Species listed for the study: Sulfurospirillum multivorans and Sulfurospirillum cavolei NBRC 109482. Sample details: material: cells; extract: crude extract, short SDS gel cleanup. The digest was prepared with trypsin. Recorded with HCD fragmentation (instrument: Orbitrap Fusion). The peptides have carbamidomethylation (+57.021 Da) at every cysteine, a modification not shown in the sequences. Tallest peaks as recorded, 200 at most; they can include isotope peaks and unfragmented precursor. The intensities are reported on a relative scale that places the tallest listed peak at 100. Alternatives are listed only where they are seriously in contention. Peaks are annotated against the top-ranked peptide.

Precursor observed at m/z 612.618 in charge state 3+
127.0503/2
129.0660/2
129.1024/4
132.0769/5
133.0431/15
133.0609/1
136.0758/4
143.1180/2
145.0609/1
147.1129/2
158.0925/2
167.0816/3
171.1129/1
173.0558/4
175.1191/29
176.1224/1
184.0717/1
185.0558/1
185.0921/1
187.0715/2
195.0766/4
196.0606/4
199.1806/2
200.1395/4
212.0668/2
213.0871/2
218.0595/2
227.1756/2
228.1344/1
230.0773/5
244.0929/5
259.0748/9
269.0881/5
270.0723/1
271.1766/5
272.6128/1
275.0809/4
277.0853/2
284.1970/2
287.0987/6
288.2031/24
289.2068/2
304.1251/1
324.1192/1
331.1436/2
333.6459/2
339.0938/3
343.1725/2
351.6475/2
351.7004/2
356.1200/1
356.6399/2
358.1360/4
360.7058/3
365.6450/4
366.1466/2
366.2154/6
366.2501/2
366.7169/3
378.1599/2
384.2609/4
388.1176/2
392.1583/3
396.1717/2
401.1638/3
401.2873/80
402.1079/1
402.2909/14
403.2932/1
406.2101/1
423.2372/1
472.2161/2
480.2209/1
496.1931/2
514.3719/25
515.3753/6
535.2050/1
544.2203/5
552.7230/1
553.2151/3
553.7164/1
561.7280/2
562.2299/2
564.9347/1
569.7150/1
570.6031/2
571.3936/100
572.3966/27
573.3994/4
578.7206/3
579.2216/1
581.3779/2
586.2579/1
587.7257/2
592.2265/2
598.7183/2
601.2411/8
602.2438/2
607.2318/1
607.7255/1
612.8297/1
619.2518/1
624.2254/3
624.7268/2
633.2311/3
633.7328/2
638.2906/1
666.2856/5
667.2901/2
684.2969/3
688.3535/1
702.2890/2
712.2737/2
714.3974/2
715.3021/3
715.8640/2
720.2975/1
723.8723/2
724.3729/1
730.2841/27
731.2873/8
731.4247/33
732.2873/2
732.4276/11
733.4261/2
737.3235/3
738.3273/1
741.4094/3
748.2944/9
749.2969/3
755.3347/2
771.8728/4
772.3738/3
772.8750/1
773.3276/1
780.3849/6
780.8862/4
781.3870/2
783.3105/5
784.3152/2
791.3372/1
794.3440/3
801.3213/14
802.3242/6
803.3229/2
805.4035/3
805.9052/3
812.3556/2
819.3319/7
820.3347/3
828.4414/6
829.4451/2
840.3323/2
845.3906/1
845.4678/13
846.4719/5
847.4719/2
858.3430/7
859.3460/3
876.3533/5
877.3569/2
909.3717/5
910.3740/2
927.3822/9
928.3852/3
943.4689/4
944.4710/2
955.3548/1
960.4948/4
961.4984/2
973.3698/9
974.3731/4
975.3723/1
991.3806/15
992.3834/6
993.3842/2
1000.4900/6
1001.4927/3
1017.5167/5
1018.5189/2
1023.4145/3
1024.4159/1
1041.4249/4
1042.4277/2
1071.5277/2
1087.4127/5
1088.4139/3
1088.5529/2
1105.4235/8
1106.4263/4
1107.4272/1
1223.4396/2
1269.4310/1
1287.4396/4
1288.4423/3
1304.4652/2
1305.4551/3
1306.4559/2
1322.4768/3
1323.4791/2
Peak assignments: internal AG 129.07; imm C(cam) 133.04; internal GI-CO 143.12; internal GD-CO 145.06; y1-NH3 158.09; internal GI 171.11; internal GD 173.06; y1 175.12; y1 isotope 176.12; internal GE 187.07; internal IL-CO 199.18; b2-CH4SO 213.09; internal CG 218.06; internal IL 227.18; internal DN 230.08; internal AGD 244.09; b2-H2O 259.07; y2-NH3 271.18; b4-H2O++ 272.61; internal NC 275.08; b2 277.09; internal GIL 284.20; internal GDN 287.10; y2 288.20; y2 isotope 289.21; internal CGI 331.14; internal ERG 343.17; internal AGDN 358.14; b6-H2O++ 365.65; b6-H2O++ isotope 366.15; y6++ 366.22; y6++ isotope 366.72; y3-NH3 384.26; b3-H2O 388.12; b7-H2O++ 401.16; y3 401.29; y3 isotope 402.29; y3 2nd isotope 403.29; y7++ 423.24; internal ERGE 472.22; b9++ 496.19; y4 514.37; y4 isotope 515.38; b4-H2O 544.22; b10++ 553.22; b10++ isotope 553.72; b4 562.23; y5 571.39; y5 isotope 572.40; y5 2nd isotope 573.40; b5-H2O 601.24; b5-H2O isotope 602.24; b5 619.25; b11-H2O++ 624.23; b11-H2O++ isotope 624.73; b11++ 633.23; b11++ isotope 633.73; b6-CH4SO 684.30; y6-NH3 714.40; y13++ 715.86; a6 720.30; b6-H2O 730.28; b6-H2O isotope 731.29; y6 731.42; b6-H2O 2nd isotope 732.29; y6 isotope 732.43; y6 2nd isotope 733.43; b6 748.29; b6 isotope 749.30; b7-CH4SO 755.33; y14-NH3++ 771.87; y14-NH3++ isotope 772.37; y14-NH3++ 2nd isotope 772.88; y14++ 780.38; y14++ isotope 780.89; y14++ 2nd isotope 781.39; a7 791.34; b7-H2O 801.32; b7-H2O isotope 802.32; b7-H2O 2nd isotope 803.32; b8-CH4SO 812.36; b7 819.33; b7 isotope 820.33; y7-NH3 828.44; y7-NH3 isotope 829.45; y15-NH3++ 845.39; y7 845.47; y7 isotope 846.47; y7 2nd isotope 847.47; b8-H2O 858.34; b8-H2O isotope 859.35; b8 876.35; b8 isotope 877.36; b9-CH4SO 927.38; b9-CH4SO isotope 928.39; y8-NH3 943.47; y8-NH3 isotope 944.47; y8 960.49; y8 isotope 961.50; b9-H2O 973.37; b9-H2O isotope 974.37; b9-H2O 2nd isotope 975.37; b9 991.38; b9 isotope 992.38; b9 2nd isotope 993.38; y9-NH3 1000.49; y9-NH3 isotope 1001.49; y9 1017.52; y9 isotope 1018.52; b10-CH4SO 1041.42; b10-CH4SO isotope 1042.43; y10-NH3 1071.53; b10-H2O 1087.41; b10-H2O isotope 1088.41; y10 1088.55; b10 1105.42; b10 isotope 1106.43; b10 2nd isotope 1107.43; b12-H2O 1304.47; b12-NH3 1305.46; b12-NH3 isotope 1306.46; b12 1322.48; b12 isotope 1323.48
Call: EM[+15.9949]ERGEAGDNCGILLR
Posterior probability: 0.99
Monoisotopic mass: 1834.8302 Da
Matched intensity: 82%
Bond coverage: 14 of 15
Observed mass: 1834.832 Da
Order not shown by the fragments: E1-M2